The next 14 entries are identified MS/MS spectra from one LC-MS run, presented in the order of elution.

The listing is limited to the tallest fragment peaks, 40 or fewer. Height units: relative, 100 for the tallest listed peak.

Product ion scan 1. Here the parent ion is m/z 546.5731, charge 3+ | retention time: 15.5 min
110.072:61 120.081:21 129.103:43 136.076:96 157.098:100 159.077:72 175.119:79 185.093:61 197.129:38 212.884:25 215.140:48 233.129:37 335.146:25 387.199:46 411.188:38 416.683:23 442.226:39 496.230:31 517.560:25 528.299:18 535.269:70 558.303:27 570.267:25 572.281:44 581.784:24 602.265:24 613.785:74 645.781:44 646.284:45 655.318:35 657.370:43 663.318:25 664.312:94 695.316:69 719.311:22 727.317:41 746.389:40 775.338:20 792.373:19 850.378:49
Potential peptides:
#1 SPYSSLM[+15.9949]HM[+15.9949]GQPDR (99%)
Modifications: oxidation on M7 and oxidation on M9
Elemental formula: C67H104N20O24S2
Calculated mass: 1636.6974 Da
Observed mass: 1636.697 Da
What each peak is:
110.072 61 Imm-H
120.081 21 none
129.103 43 none
136.076 96 Imm-Y
157.098 100 a2+
159.077 72 none
175.119 79 y1+
185.093 61 b2+
197.129 38 none
212.884 25 none
215.140 48 none
233.129 37 none
335.146 25 none
387.199 46 y3+
411.188 38 none
416.683 23 none
442.226 39 none
496.230 31 none
517.560 25 y13+++
528.299 18 none
535.269 70 none
558.303 27 none
570.267 25 y10-CH4SO++
572.281 44 y5+
581.784 24 none
602.265 24 y10++
613.785 74 y11-CH4SO++
645.781 44 y11++
646.284 45 y11++ 13C
655.318 35 y6-CH4SO+
657.370 43 none
663.318 25 none
664.312 94 none
695.316 69 y12-CH4SO++
719.311 22 y6+
727.317 41 y12++
746.389 40 none
775.338 20 none
792.373 19 y7-CH4SO+
850.378 49 none

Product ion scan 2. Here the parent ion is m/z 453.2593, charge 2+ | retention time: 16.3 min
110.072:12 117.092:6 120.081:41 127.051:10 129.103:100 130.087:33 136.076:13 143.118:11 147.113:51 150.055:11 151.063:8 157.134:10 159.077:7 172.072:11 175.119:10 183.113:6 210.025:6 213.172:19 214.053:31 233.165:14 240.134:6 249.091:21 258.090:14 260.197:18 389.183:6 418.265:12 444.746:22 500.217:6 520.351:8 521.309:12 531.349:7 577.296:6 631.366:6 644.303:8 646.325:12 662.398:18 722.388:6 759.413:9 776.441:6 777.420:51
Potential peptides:
#1 KDMISALK (99%)
Modifications: none
Elemental formula: C39H72N10O12S
Calculated mass: 904.5052 Da
Observed mass: 904.504 Da
What each peak is:
110.072 12 none
117.092 6 none
120.081 41 none
127.051 10 none
129.103 100 y1-H2O+
130.087 33 y1-NH3+
136.076 13 none
143.118 11 none
147.113 51 y1+
150.055 11 none
151.063 8 none
157.134 10 none
159.077 7 none
172.072 11 none
175.119 10 none
183.113 6 none
210.025 6 none
213.172 19 none
214.053 31 none
233.165 14 none
240.134 6 none
249.091 21 none
258.090 14 none
260.197 18 y2+
389.183 6 none
418.265 12 y4+
444.746 22 precursor-NH3++
500.217 6 none
520.351 8 none
521.309 12 none
531.349 7 y5+
577.296 6 none
631.366 6 none
644.303 8 none
646.325 12 b6+
662.398 18 y6+
722.388 6 none
759.413 9 b7+
776.441 6 none
777.420 51 y7+

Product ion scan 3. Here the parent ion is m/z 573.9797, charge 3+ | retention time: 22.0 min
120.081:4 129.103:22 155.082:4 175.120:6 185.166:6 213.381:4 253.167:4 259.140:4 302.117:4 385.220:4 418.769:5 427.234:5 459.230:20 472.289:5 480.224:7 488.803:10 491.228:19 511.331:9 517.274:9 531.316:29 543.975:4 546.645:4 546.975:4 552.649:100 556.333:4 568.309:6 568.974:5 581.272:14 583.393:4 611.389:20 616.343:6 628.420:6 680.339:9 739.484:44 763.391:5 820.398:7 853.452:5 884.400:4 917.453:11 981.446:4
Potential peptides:
#1 IRDLLKPGM[+15.9949]VTGM[+15.9949]TR (99%)
Modifications: oxidation on M9 and oxidation on M13
Elemental formula: C72H130N22O22S2
Calculated mass: 1718.9171 Da
Observed mass: 1718.917 Da
What each peak is:
120.081 4 none
129.103 22 none
155.082 4 none
175.120 6 y1+
185.166 6 none
213.381 4 none
253.167 4 b2-NH3+
259.140 4 y2-NH3+
302.117 4 int PGM[+15.9949]
385.220 4 b3+
418.769 5 b7++
427.234 5 none
459.230 20 y9-CH4SO++
472.289 5 none
480.224 7 y4+
488.803 10 none
491.228 19 y9++
511.331 9 none
517.274 9 y5-CH4SO+
531.316 29 none
543.975 4 none
546.645 4 none
546.975 4 none
552.649 100 precursor-CH4SO+++
556.333 4 none
568.309 6 precursor-NH3+++
568.974 5 none
581.272 14 y5+
583.393 4 a5+
611.389 20 b5+
616.343 6 y6-CH4SO+
628.420 6 none
680.339 9 y6+
739.484 44 b6+
763.391 5 none
820.398 7 y8-CH4SO+
853.452 5 none
884.400 4 y8+
917.453 11 y9-CH4SO+
981.446 4 y9+

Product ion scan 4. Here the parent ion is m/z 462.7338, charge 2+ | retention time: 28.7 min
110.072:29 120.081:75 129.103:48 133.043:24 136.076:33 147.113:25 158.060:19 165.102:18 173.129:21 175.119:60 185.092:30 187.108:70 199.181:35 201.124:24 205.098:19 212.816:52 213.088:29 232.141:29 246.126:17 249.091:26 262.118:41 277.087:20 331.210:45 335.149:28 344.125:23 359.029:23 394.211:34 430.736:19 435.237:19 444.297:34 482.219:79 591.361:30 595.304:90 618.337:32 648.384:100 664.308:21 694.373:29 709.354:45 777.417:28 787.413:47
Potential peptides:
#1 M[+15.9949]EGFLVGR (99%)
Modifications: oxidation on M1
Elemental formula: C40H65N11O12S
Calculated mass: 923.4535 Da
Observed mass: 923.453 Da
What each peak is:
110.072 29 none
120.081 75 Imm-F
129.103 48 none
133.043 24 none
136.076 33 none
147.113 25 none
158.060 19 none
165.102 18 none
173.129 21 none
175.119 60 y1+
185.092 30 none
187.108 70 none
199.181 35 none
201.124 24 none
205.098 19 none
212.816 52 none
213.088 29 b2-CH4SO+
232.141 29 y2+
246.126 17 none
249.091 26 a2+
262.118 41 none
277.087 20 b2+
331.210 45 y3+
335.149 28 none
344.125 23 none
359.029 23 none
394.211 34 none
430.736 19 precursor-CH4SO++
435.237 19 none
444.297 34 y4+
482.219 79 none
591.361 30 y5+
595.304 90 none
618.337 32 none
648.384 100 y6+
664.308 21 none
694.373 29 none
709.354 45 none
777.417 28 y7+
787.413 47 none

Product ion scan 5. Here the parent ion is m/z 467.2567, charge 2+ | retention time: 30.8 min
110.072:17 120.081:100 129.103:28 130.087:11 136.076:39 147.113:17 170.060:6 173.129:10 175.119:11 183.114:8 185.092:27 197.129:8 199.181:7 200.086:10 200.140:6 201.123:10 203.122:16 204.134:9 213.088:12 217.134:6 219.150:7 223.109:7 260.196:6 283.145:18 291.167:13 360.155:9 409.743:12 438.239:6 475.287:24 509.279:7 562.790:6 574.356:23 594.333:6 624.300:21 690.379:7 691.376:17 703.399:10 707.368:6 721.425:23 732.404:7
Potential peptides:
#1 DPFVTNIK (99%)
Modifications: none
Elemental formula: C43H68N10O13
Calculated mass: 932.4967 Da
Observed mass: 932.499 Da
What each peak is:
110.072 17 none
120.081 100 Imm-F
129.103 28 y1-H2O+
130.087 11 y1-NH3+
136.076 39 none
147.113 17 y1+
170.060 6 none
173.129 10 int VT-CO
175.119 11 none
183.114 8 int VT-H2O
185.092 27 a2+
197.129 8 none
199.181 7 none
200.086 10 none
200.140 6 none
201.123 10 int VT
203.122 16 none
204.134 9 none
213.088 12 b2+
217.134 6 none
219.150 7 none
223.109 7 none
260.196 6 y2+
283.145 18 none
291.167 13 none
360.155 9 b3+
409.743 12 y7++
438.239 6 none
475.287 24 y4+
509.279 7 none
562.790 6 none
574.356 23 y5+
594.333 6 none
624.300 21 none
690.379 7 none
691.376 17 none
703.399 10 none
707.368 6 none
721.425 23 y6+
732.404 7 none

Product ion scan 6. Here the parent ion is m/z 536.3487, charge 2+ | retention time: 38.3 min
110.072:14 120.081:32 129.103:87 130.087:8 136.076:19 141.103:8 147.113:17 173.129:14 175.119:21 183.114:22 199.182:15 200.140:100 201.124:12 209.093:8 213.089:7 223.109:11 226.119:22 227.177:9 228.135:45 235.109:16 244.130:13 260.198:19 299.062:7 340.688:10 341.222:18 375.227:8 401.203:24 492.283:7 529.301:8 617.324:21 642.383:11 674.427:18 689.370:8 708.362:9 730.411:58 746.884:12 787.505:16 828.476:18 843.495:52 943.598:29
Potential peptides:
#1 KGVISSLVLR (90%)
Modifications: none
Elemental formula: C48H90N14O13
Calculated mass: 1070.6812 Da
Observed mass: 1070.683 Da
What each peak is:
110.072 14 none
120.081 32 none
129.103 87 none
130.087 8 none
136.076 19 none
141.103 8 none
147.113 17 none
173.129 14 none
175.119 21 y1+
183.114 22 none
199.182 15 none
200.140 100 none
201.124 12 none
209.093 8 none
213.089 7 none
223.109 11 none
226.119 22 none
227.177 9 none
228.135 45 none
235.109 16 none
244.130 13 none
260.198 19 none
299.062 7 none
340.688 10 none
341.222 18 none
375.227 8 none
401.203 24 none
492.283 7 none
529.301 8 none
617.324 21 none
642.383 11 none
674.427 18 y6+
689.370 8 none
708.362 9 none
730.411 58 none
746.884 12 none
787.505 16 y7+
828.476 18 none
843.495 52 none
943.598 29 y9+

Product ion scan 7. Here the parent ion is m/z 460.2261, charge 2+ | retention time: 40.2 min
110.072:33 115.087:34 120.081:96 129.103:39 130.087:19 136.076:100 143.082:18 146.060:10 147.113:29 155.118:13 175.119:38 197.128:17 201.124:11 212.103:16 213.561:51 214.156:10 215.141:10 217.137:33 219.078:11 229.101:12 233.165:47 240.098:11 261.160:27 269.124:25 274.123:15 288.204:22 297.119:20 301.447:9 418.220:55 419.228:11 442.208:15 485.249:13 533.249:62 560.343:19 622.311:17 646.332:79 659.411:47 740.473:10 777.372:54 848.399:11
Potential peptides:
#1 AAMLDGWR (99%)
Modifications: none
Elemental formula: C40H62N12O11S
Calculated mass: 918.4382 Da
Observed mass: 918.438 Da
What each peak is:
110.072 33 none
115.087 34 a2+
120.081 96 none
129.103 39 none
130.087 19 none
136.076 100 none
143.082 18 b2+
146.060 10 none
147.113 29 none
155.118 13 none
175.119 38 y1+
197.128 17 none
201.124 11 none
212.103 16 none
213.561 51 none
214.156 10 none
215.141 10 none
217.137 33 none
219.078 11 none
229.101 12 none
233.165 47 none
240.098 11 none
261.160 27 none
269.124 25 none
274.123 15 b3+
288.204 22 none
297.119 20 none
301.447 9 none
418.220 55 y3+
419.228 11 none
442.208 15 none
485.249 13 none
533.249 62 y4+
560.343 19 none
622.311 17 none
646.332 79 y5+
659.411 47 none
740.473 10 none
777.372 54 y6+
848.399 11 none

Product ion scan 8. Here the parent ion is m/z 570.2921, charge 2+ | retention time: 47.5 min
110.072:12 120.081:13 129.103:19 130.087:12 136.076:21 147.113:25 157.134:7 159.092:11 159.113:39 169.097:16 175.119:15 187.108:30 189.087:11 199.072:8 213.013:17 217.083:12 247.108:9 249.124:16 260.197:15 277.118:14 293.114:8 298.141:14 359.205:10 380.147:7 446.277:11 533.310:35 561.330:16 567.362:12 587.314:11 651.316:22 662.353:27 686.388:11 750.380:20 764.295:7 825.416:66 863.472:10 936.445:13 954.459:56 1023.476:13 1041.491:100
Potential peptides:
#1 EFIVTIM[+15.9949]DR (90%)
Modifications: oxidation on M7
Elemental formula: C50H82N12O16S
Calculated mass: 1138.5692 Da
Observed mass: 1138.570 Da
What each peak is:
110.072 12 none
120.081 13 Imm-F
129.103 19 none
130.087 12 none
136.076 21 none
147.113 25 none
157.134 7 none
159.092 11 none
159.113 39 none
169.097 16 none
175.119 15 y1+
187.108 30 none
189.087 11 none
199.072 8 none
213.013 17 none
217.083 12 none
247.108 9 none
249.124 16 a2+
260.197 15 none
277.118 14 b2+
293.114 8 none
298.141 14 none
359.205 10 none
380.147 7 none
446.277 11 none
533.310 35 none
561.330 16 none
567.362 12 none
587.314 11 y5-CH4SO+
651.316 22 y5+
662.353 27 none
686.388 11 y6-CH4SO+
750.380 20 y6+
764.295 7 none
825.416 66 none
863.472 10 y7+
936.445 13 none
954.459 56 none
1023.476 13 none
1041.491 100 none
Likely co-fragmented peptide: VSEYESWIK, charge 2, m/z 570.78; its peaks: y1+ 147.113, b2+ 187.108, y2+ 260.197, y3+ 446.277, y4+ 533.310, y5+ 662.353, y6+ 825.416, y7+ 954.459, y8+ 1041.491

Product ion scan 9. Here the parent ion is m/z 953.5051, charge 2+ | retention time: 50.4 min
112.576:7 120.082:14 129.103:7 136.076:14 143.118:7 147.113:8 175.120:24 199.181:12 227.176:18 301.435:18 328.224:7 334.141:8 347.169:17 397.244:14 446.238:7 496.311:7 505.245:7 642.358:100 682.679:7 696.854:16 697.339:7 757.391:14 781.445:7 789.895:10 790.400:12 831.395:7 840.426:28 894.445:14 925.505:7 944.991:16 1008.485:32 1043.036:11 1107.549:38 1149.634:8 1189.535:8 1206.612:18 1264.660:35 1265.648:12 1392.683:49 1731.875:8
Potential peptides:
#1 LITSVGEVVNHDPVVGDR (99%)
Modifications: none
Elemental formula: C82H136N24O28
Calculated mass: 1904.9956 Da
Observed mass: 1904.996 Da
What each peak is:
112.576 7 none
120.082 14 none
129.103 7 none
136.076 14 none
143.118 7 none
147.113 8 none
175.120 24 y1+
199.181 12 a2+
227.176 18 b2+
301.435 18 none
328.224 7 b3+
334.141 8 none
347.169 17 y3+
397.244 14 b4-H2O+
446.238 7 y4+
496.311 7 b5-H2O+
505.245 7 none
642.358 100 y6+
682.679 7 none
696.854 16 y13++
697.339 7 none
757.391 14 y7+
781.445 7 b8-H2O+
789.895 10 y15++
790.400 12 y15++ 13C
831.395 7 none
840.426 28 y16++
894.445 14 y8+
925.505 7 none
944.991 16 precursor-NH3++
1008.485 32 y9+
1043.036 11 none
1107.549 38 y10+
1149.634 8 b11+
1189.535 8 none
1206.612 18 y11+
1264.660 35 b12+
1265.648 12 none
1392.683 49 y13+
1731.875 8 b17+

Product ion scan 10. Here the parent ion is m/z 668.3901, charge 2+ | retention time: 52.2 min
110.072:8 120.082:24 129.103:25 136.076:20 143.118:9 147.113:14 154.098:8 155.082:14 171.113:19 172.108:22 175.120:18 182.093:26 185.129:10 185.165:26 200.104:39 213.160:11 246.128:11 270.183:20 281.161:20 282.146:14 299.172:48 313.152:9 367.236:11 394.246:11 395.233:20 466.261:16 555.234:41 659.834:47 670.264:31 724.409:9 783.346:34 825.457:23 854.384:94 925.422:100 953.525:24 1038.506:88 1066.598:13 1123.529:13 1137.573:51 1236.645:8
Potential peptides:
#1 AVVLQTLEGHLR (90%)
Modifications: none
Elemental formula: C59H102N18O17
Calculated mass: 1334.7670 Da
Observed mass: 1334.766 Da
What each peak is:
110.072 8 Imm-H
120.082 24 none
129.103 25 none
136.076 20 none
143.118 9 a2+
147.113 14 none
154.098 8 none
155.082 14 none
171.113 19 b2+
172.108 22 none
175.120 18 y1+
182.093 26 none
185.129 10 none
185.165 26 none
200.104 39 none
213.160 11 none
246.128 11 none
270.183 20 b3+
281.161 20 none
282.146 14 none
299.172 48 none
313.152 9 none
367.236 11 none
394.246 11 none
395.233 20 none
466.261 16 none
555.234 41 none
659.834 47 none
670.264 31 none
724.409 9 y6+
783.346 34 none
825.457 23 y7+
854.384 94 none
925.422 100 none
953.525 24 y8+
1038.506 88 none
1066.598 13 y9+
1123.529 13 none
1137.573 51 none
1236.645 8 none
Likely co-fragmented peptide: QAVLAALDC[+57.0215]GYR, charge 2, m/z 668.84; its peaks: b2+ 200.104, b3+ 299.172, y4+ 555.234, y5+ 670.264, y6+ 783.346, y7+ 854.384, y8+ 925.422, y9+ 1038.506, y10+ 1137.573

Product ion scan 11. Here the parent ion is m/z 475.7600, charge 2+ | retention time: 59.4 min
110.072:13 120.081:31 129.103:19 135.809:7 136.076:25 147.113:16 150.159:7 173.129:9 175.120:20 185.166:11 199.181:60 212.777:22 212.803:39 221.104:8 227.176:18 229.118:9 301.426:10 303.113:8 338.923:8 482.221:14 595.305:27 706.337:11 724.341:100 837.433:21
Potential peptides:
#1 LLEIFC[+57.0215]R (98%)
Modifications: carbamidomethylation on C6
Elemental formula: C43H71N11O11S
Calculated mass: 949.5055 Da
Observed mass: 949.505 Da
What each peak is:
110.072 13 none
120.081 31 Imm-F
129.103 19 none
135.809 7 none
136.076 25 none
147.113 16 none
150.159 7 none
173.129 9 none
175.120 20 y1+
185.166 11 none
199.181 60 a2+
212.777 22 none
212.803 39 none
221.104 8 none
227.176 18 b2+
229.118 9 none
301.426 10 none
303.113 8 none
338.923 8 none
482.221 14 y3+
595.305 27 y4+
706.337 11 y5-H2O+
724.341 100 y5+
837.433 21 y6+

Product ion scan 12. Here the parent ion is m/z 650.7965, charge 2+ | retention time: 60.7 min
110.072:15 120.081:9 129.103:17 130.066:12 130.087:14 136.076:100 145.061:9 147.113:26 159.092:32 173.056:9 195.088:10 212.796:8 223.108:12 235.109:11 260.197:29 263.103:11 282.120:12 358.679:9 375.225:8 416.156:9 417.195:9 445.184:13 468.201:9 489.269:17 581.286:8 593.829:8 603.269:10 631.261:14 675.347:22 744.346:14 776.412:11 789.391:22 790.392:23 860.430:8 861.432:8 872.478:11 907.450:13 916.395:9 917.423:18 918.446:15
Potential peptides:
#1 DFMMQQTMLR (90%)
Modifications: none
Elemental formula: C54H89N15O16S3
Calculated mass: 1299.5774 Da
Observed mass: 1299.578 Da
What each peak is:
110.072 15 none
120.081 9 Imm-F
129.103 17 none
130.066 12 none
130.087 14 none
136.076 100 none
145.061 9 none
147.113 26 none
159.092 32 none
173.056 9 none
195.088 10 none
212.796 8 none
223.108 12 none
235.109 11 a2+
260.197 29 none
263.103 11 b2+
282.120 12 none
358.679 9 none
375.225 8 none
416.156 9 none
417.195 9 none
445.184 13 none
468.201 9 none
489.269 17 none
581.286 8 none
593.829 8 none
603.269 10 none
631.261 14 none
675.347 22 none
744.346 14 none
776.412 11 y6+
789.391 22 none
790.392 23 none
860.430 8 none
861.432 8 none
872.478 11 none
907.450 13 y7+
916.395 9 none
917.423 18 none
918.446 15 none

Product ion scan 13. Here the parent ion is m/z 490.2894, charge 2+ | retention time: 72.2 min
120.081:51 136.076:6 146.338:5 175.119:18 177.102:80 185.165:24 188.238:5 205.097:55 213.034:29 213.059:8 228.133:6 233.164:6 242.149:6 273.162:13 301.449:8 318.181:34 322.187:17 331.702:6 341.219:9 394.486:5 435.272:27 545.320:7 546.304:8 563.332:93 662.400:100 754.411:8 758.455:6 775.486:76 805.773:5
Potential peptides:
#1 GFLVQLFR (99%)
Modifications: none
Elemental formula: C48H74N12O10
Calculated mass: 978.5651 Da
Observed mass: 978.564 Da
What each peak is:
120.081 51 Imm-F
136.076 6 none
146.338 5 none
175.119 18 y1+
177.102 80 a2+
185.165 24 none
188.238 5 none
205.097 55 b2+
213.034 29 none
213.059 8 none
228.133 6 int VQ
233.164 6 none
242.149 6 int QL
273.162 13 none
301.449 8 none
318.181 34 b3+
322.187 17 y2+
331.702 6 y5++
341.219 9 int LVQ
394.486 5 none
435.272 27 y3+
545.320 7 y4-H2O+
546.304 8 y4-NH3+
563.332 93 y4+
662.400 100 y5+
754.411 8 none
758.455 6 y6-NH3+
775.486 76 y6+
805.773 5 none

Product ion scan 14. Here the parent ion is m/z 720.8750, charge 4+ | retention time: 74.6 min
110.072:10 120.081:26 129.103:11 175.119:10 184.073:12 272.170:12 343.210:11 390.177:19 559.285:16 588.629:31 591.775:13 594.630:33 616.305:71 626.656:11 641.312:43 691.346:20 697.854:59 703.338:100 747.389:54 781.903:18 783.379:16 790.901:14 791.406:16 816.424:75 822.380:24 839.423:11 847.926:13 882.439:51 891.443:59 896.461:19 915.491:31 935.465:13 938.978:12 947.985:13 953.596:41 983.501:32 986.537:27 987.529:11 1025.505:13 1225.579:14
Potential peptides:
#1 RLATGWAHC[+57.0215]EVLVSNSLAVLSGSEAPR (99%)
Modifications: carbamidomethylation on C9
Elemental formula: C124H202N38O39S
Calculated mass: 2879.4712 Da
Observed mass: 2879.471 Da
What each peak is:
110.072 10 Imm-H
120.081 26 none
129.103 11 none
175.119 10 y1+
184.073 12 none
272.170 12 y2+
343.210 11 y3+
390.177 19 none
559.285 16 y5+
588.629 31 none
591.775 13 b10++
594.630 33 b16+++
616.305 71 y6+
626.656 11 none
641.312 43 b11++
691.346 20 none
697.854 59 b12++
703.338 100 y7+
747.389 54 b13++
781.903 18 b14-H2O++
783.379 16 none
790.901 14 b14++
791.406 16 b14++ 13C
816.424 75 y8+
822.380 24 none
839.423 11 none
847.926 13 b15++
882.439 51 b16-H2O++
891.443 59 b16++
896.461 19 none
915.491 31 y9+
935.465 13 none
938.978 12 b17-H2O++
947.985 13 b17++
953.596 41 none
983.501 32 b18++
986.537 27 none
987.529 11 none
1025.505 13 none
1225.579 14 none

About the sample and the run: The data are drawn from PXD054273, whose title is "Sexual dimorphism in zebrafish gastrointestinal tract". Organism: Danio rerio. Sample details: material: gastrointestinal tract. Protein cleavage by trypsin. Instrument: Q Exactive HF; fragmentation: HCD.